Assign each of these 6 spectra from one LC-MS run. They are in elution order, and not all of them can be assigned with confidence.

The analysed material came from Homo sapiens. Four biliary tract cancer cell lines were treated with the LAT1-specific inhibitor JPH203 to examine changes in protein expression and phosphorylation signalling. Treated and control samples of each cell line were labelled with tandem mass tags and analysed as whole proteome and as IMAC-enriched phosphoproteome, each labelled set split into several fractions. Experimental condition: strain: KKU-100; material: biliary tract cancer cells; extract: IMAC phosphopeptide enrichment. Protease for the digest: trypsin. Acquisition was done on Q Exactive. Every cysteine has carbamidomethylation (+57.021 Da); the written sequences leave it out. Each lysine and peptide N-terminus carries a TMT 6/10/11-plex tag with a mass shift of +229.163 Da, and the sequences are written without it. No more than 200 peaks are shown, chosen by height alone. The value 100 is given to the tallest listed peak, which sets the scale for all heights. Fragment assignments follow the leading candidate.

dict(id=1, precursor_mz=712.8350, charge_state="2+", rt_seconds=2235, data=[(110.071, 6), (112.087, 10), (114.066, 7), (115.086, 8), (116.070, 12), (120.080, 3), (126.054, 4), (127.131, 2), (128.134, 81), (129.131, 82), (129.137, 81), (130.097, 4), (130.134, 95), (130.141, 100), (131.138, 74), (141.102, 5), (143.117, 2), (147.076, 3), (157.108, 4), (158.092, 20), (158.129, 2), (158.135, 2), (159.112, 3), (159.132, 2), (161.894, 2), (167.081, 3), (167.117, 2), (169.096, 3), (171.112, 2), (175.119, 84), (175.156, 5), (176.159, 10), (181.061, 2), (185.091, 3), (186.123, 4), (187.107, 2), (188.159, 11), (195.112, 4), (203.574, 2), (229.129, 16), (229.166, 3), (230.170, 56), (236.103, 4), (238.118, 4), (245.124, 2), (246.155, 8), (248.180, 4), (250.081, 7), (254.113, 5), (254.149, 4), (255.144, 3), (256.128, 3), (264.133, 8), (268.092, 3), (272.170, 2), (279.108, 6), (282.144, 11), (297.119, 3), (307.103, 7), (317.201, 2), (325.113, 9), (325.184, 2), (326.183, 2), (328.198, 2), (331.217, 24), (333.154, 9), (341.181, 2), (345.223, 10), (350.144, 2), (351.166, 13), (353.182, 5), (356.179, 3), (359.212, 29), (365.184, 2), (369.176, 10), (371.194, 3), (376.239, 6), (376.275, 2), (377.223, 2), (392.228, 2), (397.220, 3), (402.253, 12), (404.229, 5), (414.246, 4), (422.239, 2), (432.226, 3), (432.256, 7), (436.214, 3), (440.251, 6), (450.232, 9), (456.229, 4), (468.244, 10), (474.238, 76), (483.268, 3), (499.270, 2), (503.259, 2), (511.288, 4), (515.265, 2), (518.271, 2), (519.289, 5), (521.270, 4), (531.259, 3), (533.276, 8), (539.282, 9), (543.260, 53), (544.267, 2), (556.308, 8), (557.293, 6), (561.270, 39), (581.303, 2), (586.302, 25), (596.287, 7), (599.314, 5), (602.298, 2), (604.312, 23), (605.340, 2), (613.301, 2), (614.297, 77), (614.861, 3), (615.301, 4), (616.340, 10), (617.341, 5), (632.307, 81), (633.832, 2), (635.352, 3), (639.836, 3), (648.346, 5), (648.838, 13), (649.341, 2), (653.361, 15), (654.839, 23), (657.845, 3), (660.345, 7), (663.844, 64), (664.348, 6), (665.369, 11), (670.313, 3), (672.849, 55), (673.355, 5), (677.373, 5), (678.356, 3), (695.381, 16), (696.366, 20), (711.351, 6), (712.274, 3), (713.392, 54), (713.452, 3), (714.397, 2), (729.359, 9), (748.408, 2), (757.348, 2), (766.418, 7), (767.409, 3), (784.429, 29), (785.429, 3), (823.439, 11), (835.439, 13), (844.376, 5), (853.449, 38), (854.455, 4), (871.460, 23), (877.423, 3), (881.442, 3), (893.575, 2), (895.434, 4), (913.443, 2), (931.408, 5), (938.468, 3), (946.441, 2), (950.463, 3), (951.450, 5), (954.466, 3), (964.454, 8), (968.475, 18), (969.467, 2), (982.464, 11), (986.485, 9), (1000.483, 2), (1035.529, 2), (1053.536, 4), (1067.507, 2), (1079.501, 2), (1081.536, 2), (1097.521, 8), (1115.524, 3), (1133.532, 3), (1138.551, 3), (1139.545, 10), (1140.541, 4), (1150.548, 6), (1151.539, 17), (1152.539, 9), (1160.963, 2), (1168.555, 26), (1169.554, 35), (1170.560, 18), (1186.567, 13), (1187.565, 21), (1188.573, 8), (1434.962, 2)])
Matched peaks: 175.119 [y1 +R]; 246.155 [y2 +A]; 345.223 [y3 +V]; 432.256 [y4 +S]; 359.212 [b1 +E]; 474.238 [b2 +D]; 561.270 [b3 +S]; 632.307 [b4 +A]; 729.359 [b5 +P]; 157.108 [y1-H2O]; 158.092 [y1-NH3]; 229.129 [y2-NH3]; 328.198 [y3-NH3]; 414.246 [y4-H2O]; 695.381 [y7-H3PO4]; 766.418 [y8-H3PO4]; 853.449 [y9-H3PO4]; 968.475 [y10-H3PO4]; 456.229 [b2-H2O]; 543.260 [b3-H2O]; 614.297 [b4-H2O]; 895.434 [b7-H3PO4]; 982.464 [b8-H3PO4]; 1081.536 [b9-H3PO4]; 331.217 [a1]; 533.276 [a3]; 604.312 [a4]; 663.844 [precursor-H3PO4²⁺]; 141.102 [internal-AP-CO]; 143.117 [internal-VA-CO]; 159.112 [internal-SV-CO]; 167.117 [internal-PP-CO]; 169.096 [internal-AP]; 171.112 [internal-VA]; 187.107 [internal-SV]; 195.112 [internal-PP]; 238.118 [internal-SAP-H2O]; 256.128 [internal-SAP]; 353.182 [internal-SAPP]; 112.087 [R-NH3 immonium]; 230.170 [whole tag]; 127.131 [reporter]; 128.134 [reporter]; 129.131 [reporter]; 129.137 [reporter]; 130.134 [reporter]; 130.141 [reporter]; 131.138 [reporter]; 544.267 [b3-H2O isotope]; 615.301 [b4-H2O isotope]; 664.348 [precursor-H3PO4²⁺ isotope]; 854.455 [y9-H3PO4 isotope]
Top hit: EDSAPPS[+79.9663]SVAR - uncertain; else EDSAPPSS[+79.9663]VAR - outside chance; else EDS[+79.9663]APPSSVAR - outside chance

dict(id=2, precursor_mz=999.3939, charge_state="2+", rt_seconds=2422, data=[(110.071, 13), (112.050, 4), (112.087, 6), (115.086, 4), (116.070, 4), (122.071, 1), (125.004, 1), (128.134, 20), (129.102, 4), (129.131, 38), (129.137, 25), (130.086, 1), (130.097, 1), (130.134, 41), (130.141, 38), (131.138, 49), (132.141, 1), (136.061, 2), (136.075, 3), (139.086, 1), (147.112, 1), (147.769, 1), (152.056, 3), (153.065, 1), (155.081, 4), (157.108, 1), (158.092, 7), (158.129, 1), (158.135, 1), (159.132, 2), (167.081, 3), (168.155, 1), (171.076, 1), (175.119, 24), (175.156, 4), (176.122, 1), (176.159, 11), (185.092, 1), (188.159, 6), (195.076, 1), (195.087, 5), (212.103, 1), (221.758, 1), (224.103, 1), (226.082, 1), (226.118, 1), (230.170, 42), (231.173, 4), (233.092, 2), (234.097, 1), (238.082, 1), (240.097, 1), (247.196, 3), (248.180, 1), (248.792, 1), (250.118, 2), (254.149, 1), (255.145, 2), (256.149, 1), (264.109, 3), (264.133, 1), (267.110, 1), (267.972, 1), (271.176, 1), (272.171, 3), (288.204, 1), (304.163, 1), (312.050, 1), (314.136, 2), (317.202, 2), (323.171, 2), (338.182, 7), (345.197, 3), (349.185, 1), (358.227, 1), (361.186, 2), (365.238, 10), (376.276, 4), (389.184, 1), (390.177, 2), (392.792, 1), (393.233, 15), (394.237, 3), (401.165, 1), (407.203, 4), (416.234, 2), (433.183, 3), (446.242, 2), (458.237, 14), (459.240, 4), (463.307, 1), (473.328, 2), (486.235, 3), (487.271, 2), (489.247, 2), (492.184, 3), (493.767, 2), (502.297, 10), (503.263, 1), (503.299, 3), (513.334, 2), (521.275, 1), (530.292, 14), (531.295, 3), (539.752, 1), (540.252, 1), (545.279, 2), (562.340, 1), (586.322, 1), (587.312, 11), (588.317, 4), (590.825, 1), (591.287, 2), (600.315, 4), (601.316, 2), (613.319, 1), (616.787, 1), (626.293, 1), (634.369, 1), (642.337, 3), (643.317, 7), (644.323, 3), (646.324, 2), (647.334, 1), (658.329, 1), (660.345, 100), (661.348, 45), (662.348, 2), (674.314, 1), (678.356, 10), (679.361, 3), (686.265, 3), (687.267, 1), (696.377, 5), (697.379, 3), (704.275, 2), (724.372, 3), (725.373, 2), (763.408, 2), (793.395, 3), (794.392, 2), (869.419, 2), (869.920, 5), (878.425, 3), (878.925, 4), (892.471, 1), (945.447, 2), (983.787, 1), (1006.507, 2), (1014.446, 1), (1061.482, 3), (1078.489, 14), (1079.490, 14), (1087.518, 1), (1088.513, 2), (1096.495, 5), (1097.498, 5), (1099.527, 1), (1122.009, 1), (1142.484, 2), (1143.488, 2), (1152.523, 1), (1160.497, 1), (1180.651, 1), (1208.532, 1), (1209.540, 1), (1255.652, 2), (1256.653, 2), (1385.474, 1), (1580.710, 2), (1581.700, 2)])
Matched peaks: 175.119 [y1 +R]; 338.182 [y2 +Y]; 393.233 [b1 +Y]; 530.292 [b2 +H]; 587.312 [b3 +G]; 724.372 [b4 +H]; 157.108 [y1-H2O]; 158.092 [y1-NH3]; 407.203 [y3-H3PO4]; 660.345 [y6-H3PO4]; 793.395 [b5-H3PO4]; 1142.484 [b8-H3PO4]; 365.238 [a1]; 502.297 [a2]; 696.377 [a4]; 155.081 [internal-PG]; 195.087 [internal-HG]; 254.149 [internal-PGV]; 110.071 [H immonium]; 112.087 [R-NH3 immonium]; 136.075 [Y immonium]; 230.170 [whole tag]; 128.134 [reporter]; 129.131 [reporter]; 129.137 [reporter]; 130.134 [reporter]; 130.141 [reporter]; 131.138 [reporter]; 132.141 [reporter isotope]; 176.122 [y1 isotope]; 231.173 [whole tag isotope]; 394.237 [b1 isotope]; 503.299 [a2 isotope]; 531.295 [b2 isotope]; 588.317 [b3 isotope]; 661.348 [y6-H3PO4 isotope]; 662.348 [y6-H3PO4 2nd isotope]; 697.379 [a4 isotope]; 725.373 [b4 isotope]; 794.392 [b5-H3PO4 isotope]; 1143.488 [b8-H3PO4 isotope]
Top hit: YHGHS[+79.9663]M[+15.9949]SDPGVS[+79.9663]YR - favoured; else YHGHSM[+15.9949]S[+79.9663]DPGVS[+79.9663]YR - outside chance

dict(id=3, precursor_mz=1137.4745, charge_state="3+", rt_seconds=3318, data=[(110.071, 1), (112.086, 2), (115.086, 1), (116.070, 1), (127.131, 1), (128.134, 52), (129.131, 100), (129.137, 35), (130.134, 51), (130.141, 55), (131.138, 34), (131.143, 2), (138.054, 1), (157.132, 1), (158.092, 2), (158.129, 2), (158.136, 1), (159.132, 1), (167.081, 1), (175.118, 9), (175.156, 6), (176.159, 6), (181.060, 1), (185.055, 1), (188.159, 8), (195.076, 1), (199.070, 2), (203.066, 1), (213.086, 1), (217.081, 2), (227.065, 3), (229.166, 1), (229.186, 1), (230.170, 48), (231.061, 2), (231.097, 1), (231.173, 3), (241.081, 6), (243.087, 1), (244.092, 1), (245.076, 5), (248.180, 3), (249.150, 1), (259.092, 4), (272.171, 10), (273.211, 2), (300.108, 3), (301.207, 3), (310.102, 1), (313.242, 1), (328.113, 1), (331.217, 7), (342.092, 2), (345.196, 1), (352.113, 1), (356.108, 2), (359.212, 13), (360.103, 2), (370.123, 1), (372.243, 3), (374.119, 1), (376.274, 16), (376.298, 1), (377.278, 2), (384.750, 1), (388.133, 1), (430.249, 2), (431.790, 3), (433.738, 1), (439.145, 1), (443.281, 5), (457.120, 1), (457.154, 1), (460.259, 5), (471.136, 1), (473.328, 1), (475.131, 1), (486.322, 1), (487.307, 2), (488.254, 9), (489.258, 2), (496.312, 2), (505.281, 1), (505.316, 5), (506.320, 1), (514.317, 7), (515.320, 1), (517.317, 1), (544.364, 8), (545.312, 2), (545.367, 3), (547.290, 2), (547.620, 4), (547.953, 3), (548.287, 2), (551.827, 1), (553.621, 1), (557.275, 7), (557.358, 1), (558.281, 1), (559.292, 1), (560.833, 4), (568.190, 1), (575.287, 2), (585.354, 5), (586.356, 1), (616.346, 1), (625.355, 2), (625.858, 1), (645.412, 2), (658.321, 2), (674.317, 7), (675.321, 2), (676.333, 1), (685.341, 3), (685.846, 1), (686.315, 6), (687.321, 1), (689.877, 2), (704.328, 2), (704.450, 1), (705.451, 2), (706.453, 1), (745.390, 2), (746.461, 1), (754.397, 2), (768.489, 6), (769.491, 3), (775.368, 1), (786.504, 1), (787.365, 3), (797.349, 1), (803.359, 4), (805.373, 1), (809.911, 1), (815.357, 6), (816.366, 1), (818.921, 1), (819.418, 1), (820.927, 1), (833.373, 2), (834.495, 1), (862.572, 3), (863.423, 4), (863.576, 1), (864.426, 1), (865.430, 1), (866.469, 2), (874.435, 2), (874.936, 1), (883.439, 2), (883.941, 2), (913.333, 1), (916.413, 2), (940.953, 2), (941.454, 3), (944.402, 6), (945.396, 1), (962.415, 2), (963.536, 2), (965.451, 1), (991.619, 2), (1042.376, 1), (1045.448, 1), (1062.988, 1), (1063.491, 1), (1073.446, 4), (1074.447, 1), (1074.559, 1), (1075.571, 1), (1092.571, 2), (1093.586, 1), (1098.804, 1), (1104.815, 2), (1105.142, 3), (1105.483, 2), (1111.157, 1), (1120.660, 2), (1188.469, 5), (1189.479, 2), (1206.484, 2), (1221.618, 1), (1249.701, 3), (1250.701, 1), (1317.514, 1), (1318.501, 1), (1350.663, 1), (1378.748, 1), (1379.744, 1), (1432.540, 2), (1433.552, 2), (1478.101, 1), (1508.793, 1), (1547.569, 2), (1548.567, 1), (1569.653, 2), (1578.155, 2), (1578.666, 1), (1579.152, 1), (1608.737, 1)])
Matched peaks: 376.274 [y1 +K]; 505.316 [y2 +E]; 862.572 [y3 +K]; 431.790 [y3²⁺]; 991.619 [y4 +E]; 496.312 [y4²⁺]; 1120.660 [y5 +E]; 560.833 [y5²⁺]; 1249.701 [y6 +E]; 625.355 [y6²⁺]; 1378.748 [y7 +E]; 689.877 [y7²⁺]; 754.397 [y8²⁺ +E]; 818.921 [y9²⁺ +E]; 883.439 [y10²⁺ +E]; 940.953 [y11²⁺ +D]; 1062.988 [y13²⁺ +ED]; 359.212 [b1 +E]; 488.254 [b2 +E]; 913.333 [b5 +S[+79.9663]EE]; 1042.376 [b6 +E]; 487.307 [y2-H2O]; 551.827 [y5-H2O²⁺]; 616.346 [y6-H2O²⁺]; 745.390 [y8-H2O²⁺]; 809.911 [y9-H2O²⁺]; 874.435 [y10-H2O²⁺]; 557.275 [b3-H3PO4]; 686.315 [b4-H3PO4]; 815.357 [b5-H3PO4]; 944.402 [b6-H3PO4]; 1073.446 [b7-H3PO4]; 1188.469 [b8-H3PO4]; 1317.514 [b9-H3PO4]; 1432.540 [b10-H3PO4]; 1547.569 [b11-H3PO4]; 331.217 [a1]; 460.259 [a2]; 1104.815 [precursor-H3PO4³⁺]; 342.092 [internal-DED-H2O]; 356.108 [internal-EED-H2O]; 360.103 [internal-DED]; 370.123 [internal-EEE-H2O]; 374.119 [internal-EED]; 388.133 [internal-EEE]; 475.131 [internal-DEDD]; 230.170 [whole tag]; 127.131 [reporter]; 128.134 [reporter]; 129.131 [reporter]; 129.137 [reporter]; 130.134 [reporter]; 130.141 [reporter]; 131.138 [reporter]; 131.143 [reporter]; 231.173 [whole tag isotope]; 377.278 [y1 isotope]; 489.258 [b2 isotope]; 506.320 [y2 isotope]; 558.281 [b3-H3PO4 isotope]; 625.858 [y6²⁺ isotope]; 687.321 [b4-H3PO4 isotope]; 816.366 [b5-H3PO4 isotope]; 819.418 [y9²⁺ isotope]; 863.576 [y3 isotope]; 874.936 [y10-H2O²⁺ isotope]; 883.941 [y10²⁺ isotope]; 941.454 [y11²⁺ isotope]; 1063.491 [y13²⁺ isotope]; 1074.447 [b7-H3PO4 isotope]; 1105.142 [precursor-H3PO4³⁺ isotope]; 1105.483 [precursor-H3PO4³⁺ 2nd isotope]; 1189.479 [b8-H3PO4 isotope]; 1250.701 [y6 isotope]; 1379.744 [y7 isotope]; 1433.552 [b10-H3PO4 isotope]; 1548.567 [b11-H3PO4 isotope]
Top hit: EES[+79.9663]EEEEDEDDEEEEEEEKEK - secure
PTMs: phosphorylation on S3
Calculated mass: 3409.4074 Da
Bonds covered: 16 of 20
Order not shown by the fragments: S3-E5, E7-D8, E9-D10

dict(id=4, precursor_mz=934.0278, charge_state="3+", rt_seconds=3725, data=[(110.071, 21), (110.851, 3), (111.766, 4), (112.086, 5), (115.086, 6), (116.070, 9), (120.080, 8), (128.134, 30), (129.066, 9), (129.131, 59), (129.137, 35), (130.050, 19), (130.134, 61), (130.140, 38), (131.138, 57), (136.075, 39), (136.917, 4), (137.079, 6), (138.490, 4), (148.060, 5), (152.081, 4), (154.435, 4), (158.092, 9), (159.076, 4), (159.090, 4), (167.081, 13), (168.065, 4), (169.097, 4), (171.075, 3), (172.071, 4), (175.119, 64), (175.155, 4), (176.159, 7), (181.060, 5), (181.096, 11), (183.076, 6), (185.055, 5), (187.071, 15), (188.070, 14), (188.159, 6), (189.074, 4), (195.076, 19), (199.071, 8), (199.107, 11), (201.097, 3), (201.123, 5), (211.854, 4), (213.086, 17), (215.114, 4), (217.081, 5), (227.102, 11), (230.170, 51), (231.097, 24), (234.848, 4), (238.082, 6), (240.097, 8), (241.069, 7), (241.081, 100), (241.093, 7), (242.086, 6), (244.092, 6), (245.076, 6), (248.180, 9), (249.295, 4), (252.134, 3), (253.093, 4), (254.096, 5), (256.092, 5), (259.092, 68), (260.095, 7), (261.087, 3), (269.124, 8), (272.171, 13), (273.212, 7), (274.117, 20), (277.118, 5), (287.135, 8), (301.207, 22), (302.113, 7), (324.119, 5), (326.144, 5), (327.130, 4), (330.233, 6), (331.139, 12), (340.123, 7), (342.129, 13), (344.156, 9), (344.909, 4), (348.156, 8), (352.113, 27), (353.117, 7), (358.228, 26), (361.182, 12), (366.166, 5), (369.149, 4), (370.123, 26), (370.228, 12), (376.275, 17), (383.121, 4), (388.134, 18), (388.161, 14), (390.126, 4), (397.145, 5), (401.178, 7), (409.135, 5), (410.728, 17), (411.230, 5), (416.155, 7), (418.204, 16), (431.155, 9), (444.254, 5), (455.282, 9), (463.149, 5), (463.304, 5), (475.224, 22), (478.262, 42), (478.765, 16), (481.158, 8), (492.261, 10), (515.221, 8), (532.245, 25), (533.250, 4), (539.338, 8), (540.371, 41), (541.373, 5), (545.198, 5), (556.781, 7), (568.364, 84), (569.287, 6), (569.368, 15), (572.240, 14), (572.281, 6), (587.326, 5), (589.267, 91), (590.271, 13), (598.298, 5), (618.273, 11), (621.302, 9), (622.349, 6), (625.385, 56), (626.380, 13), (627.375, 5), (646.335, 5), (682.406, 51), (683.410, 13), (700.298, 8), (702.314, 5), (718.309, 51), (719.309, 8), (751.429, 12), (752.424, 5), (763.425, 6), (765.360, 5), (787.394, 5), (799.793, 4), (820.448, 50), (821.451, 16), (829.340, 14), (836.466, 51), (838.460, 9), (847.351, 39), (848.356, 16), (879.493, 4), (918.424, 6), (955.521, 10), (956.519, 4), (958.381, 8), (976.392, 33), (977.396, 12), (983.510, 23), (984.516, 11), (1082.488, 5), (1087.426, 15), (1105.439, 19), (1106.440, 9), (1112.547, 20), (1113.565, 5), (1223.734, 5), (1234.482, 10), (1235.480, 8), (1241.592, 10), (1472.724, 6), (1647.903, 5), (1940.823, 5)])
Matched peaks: 175.119 [y1 +R]; 361.182 [y3 +GE]; 181.096 [y3²⁺]; 418.204 [y4 +G]; 475.224 [y5 +G]; 532.245 [y6 +G]; 589.267 [y7 +G]; 718.309 [y8 +E]; 847.351 [y9 +E]; 976.392 [y10 +E]; 1105.439 [y11 +E]; 1234.482 [y12 +E]; 301.207 [b1 +A]; 358.228 [b2 +G]; 455.282 [b3 +P]; 568.364 [b4 +L]; 625.385 [b5 +G]; 682.406 [b6 +G]; 158.092 [y1-NH3]; 287.135 [y2-NH3]; 344.156 [y3-NH3]; 401.178 [y4-NH3]; 515.221 [y6-NH3]; 572.240 [y7-NH3]; 700.298 [y8-H2O]; 829.340 [y9-H2O]; 958.381 [y10-H2O]; 1087.426 [y11-H2O]; 751.429 [b7-H3PO4]; 838.460 [b8-H3PO4]; 918.424 [b8-H2O]; 273.212 [a1]; 330.233 [a2]; 540.371 [a4]; 159.076 [internal-EG-CO]; 172.071 [internal-GGG]; 187.071 [internal-EG]; 231.097 [internal-EE-CO]; 241.081 [internal-EE-H2O]; 244.092 [internal-EGG]; 259.092 [internal-EE]; 370.123 [internal-EEE-H2O]; 388.134 [internal-EEE]; 112.086 [R-NH3 immonium]; 136.075 [Y immonium]; 230.170 [whole tag]; 128.134 [reporter]; 129.131 [reporter]; 129.137 [reporter]; 130.134 [reporter]; 130.140 [reporter]; 131.138 [reporter]; 137.079 [Y immonium isotope]; 242.086 [internal-EE-H2O isotope]; 260.095 [internal-EE isotope]; 533.250 [y6 isotope]; 541.373 [a4 isotope]; 569.368 [b4 isotope]; 590.271 [y7 isotope]; 683.410 [b6 isotope]; 719.309 [y8 isotope]; 848.356 [y9 isotope]; 977.396 [y10 isotope]; 1106.440 [y11 isotope]; 1235.480 [y12 isotope]
Top hit: AGPLGGS[+79.9663]SY[+79.9663]EEEEEEEEGGGGGER - uncertain; else AGPLGGSS[+79.9663]Y[+79.9663]EEEEEEEEGGGGGER - outside chance; else AGPLGGS[+79.9663]S[+79.9663]YEEEEEEEEGGGGGER - outside chance

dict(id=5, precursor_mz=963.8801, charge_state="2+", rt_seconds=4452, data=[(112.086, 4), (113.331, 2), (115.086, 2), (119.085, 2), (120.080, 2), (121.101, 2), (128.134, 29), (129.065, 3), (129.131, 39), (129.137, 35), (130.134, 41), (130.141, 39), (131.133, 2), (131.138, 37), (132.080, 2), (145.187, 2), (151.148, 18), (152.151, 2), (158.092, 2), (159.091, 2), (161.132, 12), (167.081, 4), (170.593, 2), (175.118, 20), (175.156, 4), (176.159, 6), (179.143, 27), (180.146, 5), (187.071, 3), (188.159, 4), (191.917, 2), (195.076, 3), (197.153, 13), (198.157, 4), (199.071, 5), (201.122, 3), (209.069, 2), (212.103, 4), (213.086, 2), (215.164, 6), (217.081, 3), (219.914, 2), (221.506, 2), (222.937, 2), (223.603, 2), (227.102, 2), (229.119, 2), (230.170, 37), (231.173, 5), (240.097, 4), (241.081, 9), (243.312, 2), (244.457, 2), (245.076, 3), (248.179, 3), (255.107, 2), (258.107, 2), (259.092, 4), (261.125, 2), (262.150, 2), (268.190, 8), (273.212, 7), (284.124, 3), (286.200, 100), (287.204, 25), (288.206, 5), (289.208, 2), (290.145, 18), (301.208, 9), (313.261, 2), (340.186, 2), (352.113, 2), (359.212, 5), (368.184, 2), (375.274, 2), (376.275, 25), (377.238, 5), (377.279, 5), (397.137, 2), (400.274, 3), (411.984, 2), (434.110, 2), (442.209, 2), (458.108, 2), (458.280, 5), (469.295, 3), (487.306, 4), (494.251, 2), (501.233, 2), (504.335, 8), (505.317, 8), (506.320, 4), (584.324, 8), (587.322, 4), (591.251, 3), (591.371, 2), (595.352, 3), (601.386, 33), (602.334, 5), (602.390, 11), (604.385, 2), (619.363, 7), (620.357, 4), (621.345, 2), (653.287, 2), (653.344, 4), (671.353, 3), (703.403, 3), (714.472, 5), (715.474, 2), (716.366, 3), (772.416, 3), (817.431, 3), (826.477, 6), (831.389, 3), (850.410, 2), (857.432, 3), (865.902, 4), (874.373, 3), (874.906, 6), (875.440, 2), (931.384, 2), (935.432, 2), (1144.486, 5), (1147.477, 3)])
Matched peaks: 175.118 [y1 +R]; 290.145 [y2 +D]; 591.251 [y4 +WD]; 874.373 [y7 +PGE]; 931.384 [y8 +G]; 301.208 [b1 +A]; 400.274 [b2 +V]; 158.092 [y1-NH3]; 1147.477 [y10-H3PO4]; 469.295 [b3-H3PO4]; 584.324 [b4-H3PO4]; 273.212 [a1]; 112.086 [R-NH3 immonium]; 120.080 [F immonium]; 159.091 [W immonium]; 230.170 [whole tag]; 128.134 [reporter]; 129.131 [reporter]; 129.137 [reporter]; 130.134 [reporter]; 130.141 [reporter]; 131.133 [reporter]; 131.138 [reporter]; 231.173 [whole tag isotope]
Top hit: AVS[+79.9663]DS[+79.9663]FGPGEWDDR - probable
PTMs: phosphorylation on S3 and phosphorylation on S5
Calculated mass: 1925.7437 Da
Bonds covered: 7 of 13
Order not shown by the fragments: S3-F6, P8-E10, W11-D12

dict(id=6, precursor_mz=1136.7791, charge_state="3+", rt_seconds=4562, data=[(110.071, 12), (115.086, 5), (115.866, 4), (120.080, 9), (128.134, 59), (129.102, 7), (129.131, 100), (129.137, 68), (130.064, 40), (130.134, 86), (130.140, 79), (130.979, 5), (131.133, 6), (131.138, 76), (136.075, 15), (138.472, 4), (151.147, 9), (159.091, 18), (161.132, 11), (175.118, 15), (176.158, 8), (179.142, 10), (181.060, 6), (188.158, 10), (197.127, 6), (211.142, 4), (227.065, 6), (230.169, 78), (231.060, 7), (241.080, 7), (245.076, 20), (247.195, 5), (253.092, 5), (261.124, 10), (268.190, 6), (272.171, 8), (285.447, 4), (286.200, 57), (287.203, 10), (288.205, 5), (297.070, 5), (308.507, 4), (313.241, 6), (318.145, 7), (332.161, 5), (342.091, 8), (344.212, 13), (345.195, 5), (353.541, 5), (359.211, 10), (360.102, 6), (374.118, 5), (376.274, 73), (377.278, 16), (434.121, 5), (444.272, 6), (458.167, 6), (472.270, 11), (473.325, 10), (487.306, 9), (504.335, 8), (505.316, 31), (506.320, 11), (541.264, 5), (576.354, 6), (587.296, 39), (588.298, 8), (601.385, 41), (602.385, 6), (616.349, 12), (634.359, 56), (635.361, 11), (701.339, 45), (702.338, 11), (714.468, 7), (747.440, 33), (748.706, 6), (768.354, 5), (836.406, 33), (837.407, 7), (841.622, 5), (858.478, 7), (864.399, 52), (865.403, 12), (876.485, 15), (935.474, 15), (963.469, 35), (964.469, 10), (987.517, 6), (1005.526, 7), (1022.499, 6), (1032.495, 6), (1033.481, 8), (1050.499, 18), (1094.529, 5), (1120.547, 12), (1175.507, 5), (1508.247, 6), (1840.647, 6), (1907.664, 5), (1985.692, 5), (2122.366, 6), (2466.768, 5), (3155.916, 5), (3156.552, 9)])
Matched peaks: 376.274 [y1 +K]; 505.316 [y2 +E]; 634.359 [y3 +E]; 747.440 [y4 +I]; 876.485 [y5 +E]; 1005.526 [y6 +E]; 1120.547 [y7 +D]; 344.212 [b1 +N]; 472.270 [b2 +Q]; 587.296 [b3 +D]; 701.339 [b4 +N]; 864.399 [b5 +Y]; 963.469 [b6 +V]; 1050.499 [b7 +S]; 487.306 [y2-H2O]; 616.349 [y3-H2O]; 858.478 [y5-H2O]; 987.517 [y6-H2O]; 1032.495 [b7-H2O]; 1033.481 [b7-NH3]; 444.272 [a2]; 836.406 [a5]; 935.474 [a6]; 1022.499 [a7]; 227.065 [internal-ED-H2O]; 231.060 [internal-DD]; 245.076 [internal-ED]; 342.091 [internal-EDD-H2O]; 360.102 [internal-EDD]; 374.118 [internal-EDE]; 136.075 [Y immonium]; 159.091 [W immonium]; 230.169 [whole tag]; 128.134 [reporter]; 129.131 [reporter]; 129.137 [reporter]; 130.134 [reporter]; 130.140 [reporter]; 131.133 [reporter]; 131.138 [reporter]; 377.278 [y1 isotope]; 506.320 [y2 isotope]; 588.298 [b3 isotope]; 635.361 [y3 isotope]; 702.338 [b4 isotope]; 837.407 [a5 isotope]; 865.403 [b5 isotope]; 964.469 [b6 isotope]
Top hit: NQDNYVSWS[+79.9663]DS[+79.9663]EDDDEDEEIEEK - secure
PTMs: phosphorylation on S9 and phosphorylation on S11
Calculated mass: 3407.3169 Da
Bonds covered: 14 of 22
Order not shown by the fragments: W8-E16